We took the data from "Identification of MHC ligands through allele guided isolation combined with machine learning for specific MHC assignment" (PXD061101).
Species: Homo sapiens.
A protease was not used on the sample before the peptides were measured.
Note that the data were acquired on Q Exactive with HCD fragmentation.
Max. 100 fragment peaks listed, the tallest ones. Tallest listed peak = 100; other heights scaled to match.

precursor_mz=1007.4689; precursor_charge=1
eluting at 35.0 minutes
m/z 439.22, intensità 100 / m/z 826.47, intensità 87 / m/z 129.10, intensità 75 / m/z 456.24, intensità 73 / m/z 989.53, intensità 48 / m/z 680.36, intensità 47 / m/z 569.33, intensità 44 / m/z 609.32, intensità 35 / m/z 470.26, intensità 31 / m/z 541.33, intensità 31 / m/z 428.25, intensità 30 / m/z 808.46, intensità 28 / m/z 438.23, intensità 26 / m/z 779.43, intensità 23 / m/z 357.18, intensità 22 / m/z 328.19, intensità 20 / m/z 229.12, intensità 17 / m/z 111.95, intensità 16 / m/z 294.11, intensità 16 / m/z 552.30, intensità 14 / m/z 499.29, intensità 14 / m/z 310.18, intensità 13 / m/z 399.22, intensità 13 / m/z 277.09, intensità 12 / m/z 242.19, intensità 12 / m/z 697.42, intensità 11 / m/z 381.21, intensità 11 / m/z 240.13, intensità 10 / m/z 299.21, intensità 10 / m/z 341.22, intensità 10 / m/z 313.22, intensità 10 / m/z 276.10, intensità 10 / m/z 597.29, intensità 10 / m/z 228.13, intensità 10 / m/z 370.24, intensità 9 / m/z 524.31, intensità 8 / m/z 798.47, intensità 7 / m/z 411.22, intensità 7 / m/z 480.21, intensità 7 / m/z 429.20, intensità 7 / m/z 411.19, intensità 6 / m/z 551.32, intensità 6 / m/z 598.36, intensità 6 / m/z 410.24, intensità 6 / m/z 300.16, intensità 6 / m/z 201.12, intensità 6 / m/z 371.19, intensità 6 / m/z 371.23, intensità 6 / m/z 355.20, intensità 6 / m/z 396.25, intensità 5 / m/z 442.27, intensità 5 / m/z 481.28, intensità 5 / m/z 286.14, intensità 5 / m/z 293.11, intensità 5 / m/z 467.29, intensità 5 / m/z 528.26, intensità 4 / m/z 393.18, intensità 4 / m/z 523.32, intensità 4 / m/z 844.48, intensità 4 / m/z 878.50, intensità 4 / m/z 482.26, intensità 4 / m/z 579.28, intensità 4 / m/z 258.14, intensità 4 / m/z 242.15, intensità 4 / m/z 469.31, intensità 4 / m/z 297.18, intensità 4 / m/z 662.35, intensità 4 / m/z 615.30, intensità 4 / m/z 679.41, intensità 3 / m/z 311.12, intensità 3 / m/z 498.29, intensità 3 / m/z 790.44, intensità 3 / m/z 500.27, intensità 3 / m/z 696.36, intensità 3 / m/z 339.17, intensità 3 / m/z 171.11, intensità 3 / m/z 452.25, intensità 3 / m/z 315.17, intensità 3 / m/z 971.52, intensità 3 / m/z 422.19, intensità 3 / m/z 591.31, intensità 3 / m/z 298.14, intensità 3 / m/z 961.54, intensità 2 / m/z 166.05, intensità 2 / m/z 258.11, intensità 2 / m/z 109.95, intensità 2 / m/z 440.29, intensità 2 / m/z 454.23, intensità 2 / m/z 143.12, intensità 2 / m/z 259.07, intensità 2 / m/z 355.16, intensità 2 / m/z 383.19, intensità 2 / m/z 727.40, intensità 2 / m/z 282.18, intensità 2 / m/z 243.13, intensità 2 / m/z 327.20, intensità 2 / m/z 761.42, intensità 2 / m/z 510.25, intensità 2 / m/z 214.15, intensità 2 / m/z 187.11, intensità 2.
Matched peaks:
  294.11 y2
  276.10 y2-H2O
  597.29 b6-H2O
  480.21 y4
  429.20 b4
  411.19 b4-H2O
  528.26 b5
  393.18 y3
  579.28 y5
  615.30 b6
  500.27 a5
  696.36 b7-H2O
  166.05 y1
  243.13 b2
  510.25 b5-H2O
Top candidate: EIADVSVQM[Oxidation] (0.90)
Chemical formula: C41H70N10O17S
Error: -2.5 ppm
Matched intensity: 7%
Bonds covered: 6 of 8
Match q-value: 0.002
Source protein: Protein ILRUN (ILRUN, Q9H6K1)
Species: Homo sapiens
Residues whose order the peaks leave open: E1-I2, A3-D4